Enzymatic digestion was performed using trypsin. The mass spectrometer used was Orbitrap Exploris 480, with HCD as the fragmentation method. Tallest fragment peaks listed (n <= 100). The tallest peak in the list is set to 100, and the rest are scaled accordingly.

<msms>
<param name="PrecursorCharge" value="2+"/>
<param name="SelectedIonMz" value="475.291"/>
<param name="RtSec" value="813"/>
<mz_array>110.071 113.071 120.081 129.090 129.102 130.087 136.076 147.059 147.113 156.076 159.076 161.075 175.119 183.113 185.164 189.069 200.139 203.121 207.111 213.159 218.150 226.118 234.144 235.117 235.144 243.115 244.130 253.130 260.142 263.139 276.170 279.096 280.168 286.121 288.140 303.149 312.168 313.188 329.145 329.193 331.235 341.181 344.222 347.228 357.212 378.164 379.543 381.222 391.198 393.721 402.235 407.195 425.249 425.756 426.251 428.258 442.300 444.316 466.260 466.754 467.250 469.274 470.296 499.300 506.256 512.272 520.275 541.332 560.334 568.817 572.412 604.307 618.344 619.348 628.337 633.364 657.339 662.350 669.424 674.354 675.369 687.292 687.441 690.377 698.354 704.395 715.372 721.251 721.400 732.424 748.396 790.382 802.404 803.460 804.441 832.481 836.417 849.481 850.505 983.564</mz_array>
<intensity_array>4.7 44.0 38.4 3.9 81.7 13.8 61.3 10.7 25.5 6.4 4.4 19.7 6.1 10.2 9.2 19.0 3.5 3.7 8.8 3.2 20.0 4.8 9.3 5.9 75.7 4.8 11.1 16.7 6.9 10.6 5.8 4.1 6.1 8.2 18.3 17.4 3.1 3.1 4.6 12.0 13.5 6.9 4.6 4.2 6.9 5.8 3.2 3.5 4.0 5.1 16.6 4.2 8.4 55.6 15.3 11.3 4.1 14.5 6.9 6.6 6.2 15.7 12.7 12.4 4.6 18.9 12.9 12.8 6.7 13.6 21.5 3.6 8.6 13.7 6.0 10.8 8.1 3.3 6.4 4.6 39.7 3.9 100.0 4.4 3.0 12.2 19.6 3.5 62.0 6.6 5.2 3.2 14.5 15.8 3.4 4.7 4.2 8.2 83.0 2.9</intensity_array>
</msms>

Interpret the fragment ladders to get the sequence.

Converting the precursor at m/z 475.291 (2+) to neutral mass gives 948.567 Da.

Reading the y ions from the C-terminus, with water plus a proton (19.018) as the start:
y1 147.113: +128.095 = K
y2 218.150: +71.037 = A
y3 331.235: +113.085 = L/I
y4 444.316: +113.081 = L/I
y5 572.412: +128.096 = K
y6 687.441: +115.029 = D
y7 850.505: +163.064 = Y
Remaining mass between the last y ion and MH+: 99.07 = V

Stepping through the b ions from the N-terminus, beginning from a proton (1.007):
b2 263.139: +262.132 = a gap that fits V + Y (order open)
b3 378.164: +115.025 = D
b4 506.256: +128.092 = K
b5 619.348: +113.092 = L/I
b6 732.424: +113.076 = L/I
b7 803.460: +71.036 = A
Step from the final b ion to the whole peptide (MH+ - H2O): 128.10 = K

For the matched peptide, VYDKIIAK, the calculated mass is 948.564 Da. The steps do not tell L from I, so the letters chosen there are not shown by the ladders.

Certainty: 99%
Peak labels:
  687.441 y6
  850.505 y7
  129.102 y1-H2O
  235.144 a2
  136.076 immonium Y
  425.756 y7^2
  147.113 y1
  572.412 y5
  218.150 y2
  402.235 b7^2
  803.460 b7
  444.316 y4
  130.087 y1-NH3
  619.348 b5
  331.235 y3
  520.275 int YDKI
  470.296 int DKII
  244.130 int DK
  263.139 b2
  357.212 int DKI
  732.424 b6
  669.424 y6-H2O
  378.164 b3
  393.721 b7-NH3^2
  832.481 y7-H2O
  344.222 y6^2
  506.256 b4
  407.195 int YDK
  279.096 int YD
  200.139 y2-H2O
Likely also present: FKDNVLSK/2 at m/z 475.77, with y2 234.144, b2 276.170, y3 347.228, b3 391.198, b5 604.307, y6 675.369